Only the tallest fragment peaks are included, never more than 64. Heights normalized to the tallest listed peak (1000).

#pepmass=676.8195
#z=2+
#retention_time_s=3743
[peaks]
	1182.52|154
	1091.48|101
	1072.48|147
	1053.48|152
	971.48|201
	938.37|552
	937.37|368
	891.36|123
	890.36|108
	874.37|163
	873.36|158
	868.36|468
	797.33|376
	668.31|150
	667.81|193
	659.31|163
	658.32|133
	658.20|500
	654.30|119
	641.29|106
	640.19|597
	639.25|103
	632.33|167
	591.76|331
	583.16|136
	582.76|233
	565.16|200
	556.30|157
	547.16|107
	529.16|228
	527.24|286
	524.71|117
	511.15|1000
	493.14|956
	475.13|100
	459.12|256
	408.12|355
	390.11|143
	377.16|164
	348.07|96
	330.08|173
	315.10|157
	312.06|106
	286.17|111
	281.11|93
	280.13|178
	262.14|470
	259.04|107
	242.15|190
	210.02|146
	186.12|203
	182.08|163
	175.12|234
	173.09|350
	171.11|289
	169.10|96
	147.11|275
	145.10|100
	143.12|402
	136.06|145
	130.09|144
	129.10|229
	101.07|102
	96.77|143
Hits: {"AVEK[Carbamidomethyl]AGTFDDDK": 0.90}
Mods: carbamidomethylation on K4
Calculated mass: 1351.6256 Da
Cleavages seen: 9 of 11
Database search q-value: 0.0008
Order not fixed by the main ion series: G6-T7, F8-D9
Matched peaks: y1-H2O (129.10), y1-NH3 (130.09), a2 (143.12), y1 (147.11), b2 (171.11), y2 (262.14), y3 (377.16), y9++ (527.24), b5 (556.30), y10-H2O++ (582.76), y10++ (591.76), y5 (639.25), y11++ (641.29), precursor-H2O++ (667.81), precursor-NH3++ (668.31), y7 (797.33), y8 (868.36), y9 (1053.48), y10 (1182.52)

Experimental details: Digestion of the proteins employed trypsin. Mass spectrometer: Q Exactive. Fragmentation method: HCD.